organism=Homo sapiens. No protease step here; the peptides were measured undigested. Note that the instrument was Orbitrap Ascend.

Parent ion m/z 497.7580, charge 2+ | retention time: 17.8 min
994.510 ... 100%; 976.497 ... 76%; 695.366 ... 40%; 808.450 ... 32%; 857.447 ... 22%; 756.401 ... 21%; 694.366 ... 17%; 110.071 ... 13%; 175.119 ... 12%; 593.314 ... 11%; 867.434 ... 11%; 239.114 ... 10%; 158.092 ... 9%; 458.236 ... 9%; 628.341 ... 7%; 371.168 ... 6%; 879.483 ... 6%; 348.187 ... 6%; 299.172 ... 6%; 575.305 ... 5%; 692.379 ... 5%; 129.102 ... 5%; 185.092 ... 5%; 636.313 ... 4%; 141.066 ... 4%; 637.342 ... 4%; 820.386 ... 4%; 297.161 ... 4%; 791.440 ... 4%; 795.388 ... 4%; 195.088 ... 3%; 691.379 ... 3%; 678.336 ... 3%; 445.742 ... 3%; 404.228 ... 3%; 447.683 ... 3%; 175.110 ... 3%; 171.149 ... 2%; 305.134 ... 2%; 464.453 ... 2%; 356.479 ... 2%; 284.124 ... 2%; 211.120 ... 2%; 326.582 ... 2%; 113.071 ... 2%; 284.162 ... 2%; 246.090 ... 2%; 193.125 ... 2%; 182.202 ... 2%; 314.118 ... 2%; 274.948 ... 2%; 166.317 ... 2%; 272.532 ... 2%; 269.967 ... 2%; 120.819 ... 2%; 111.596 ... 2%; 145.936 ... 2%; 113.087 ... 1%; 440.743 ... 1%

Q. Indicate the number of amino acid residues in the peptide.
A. 9 residues in total.

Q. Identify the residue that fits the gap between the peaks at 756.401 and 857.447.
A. The observed gap, 101.046, agrees with the residue mass of threonine (T), 101.048.

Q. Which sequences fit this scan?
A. HTQGLPADR
Match confidence: 0.99

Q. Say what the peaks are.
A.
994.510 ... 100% p+; 976.497 ... 76% ?; 695.366 ... 40% ?; 808.450 ... 32% ?; 857.447 ... 22% y8+; 756.401 ... 21% y7+; 694.366 ... 17% ?; 110.071 ... 13% immonium H; 175.119 ... 12% y1+; 593.314 ... 11% ?; 867.434 ... 11% ?; 239.114 ... 10% b2+; 158.092 ... 9% y1-NH3+; 458.236 ... 9% y4+; 628.341 ... 7% y6+; 371.168 ... 6% ?; 879.483 ... 6% ?; 348.187 ... 6% ?; 299.172 ... 6% int. QGL; 575.305 ... 5% ?; 692.379 ... 5% ?; 129.102 ... 5% ?; 185.092 ... 5% ?; 636.313 ... 4% ?; 141.066 ... 4% ?; 637.342 ... 4% ?; 820.386 ... 4% ?; 297.161 ... 4% ?; 791.440 ... 4% ?; 795.388 ... 4% ?; 195.088 ... 3% ?; 691.379 ... 3% ?; 678.336 ... 3% ?; 445.742 ... 3% ?; 404.228 ... 3% ?; 447.683 ... 3% ?; 175.110 ... 3% ?; 171.149 ... 2% ?; 305.134 ... 2% ?; 464.453 ... 2% ?; 356.479 ... 2% ?; 284.124 ... 2% int. PAD; 211.120 ... 2% a2+; 326.582 ... 2% ?; 113.071 ... 2% ?; 284.162 ... 2% ?; 246.090 ... 2% ?; 193.125 ... 2% ?; 182.202 ... 2% ?; 314.118 ... 2% ?; 274.948 ... 2% ?; 166.317 ... 2% ?; 272.532 ... 2% ?; 269.967 ... 2% ?; 120.819 ... 2% ?; 111.596 ... 2% ?; 145.936 ... 2% ?; 113.087 ... 1% ?; 440.743 ... 1% ?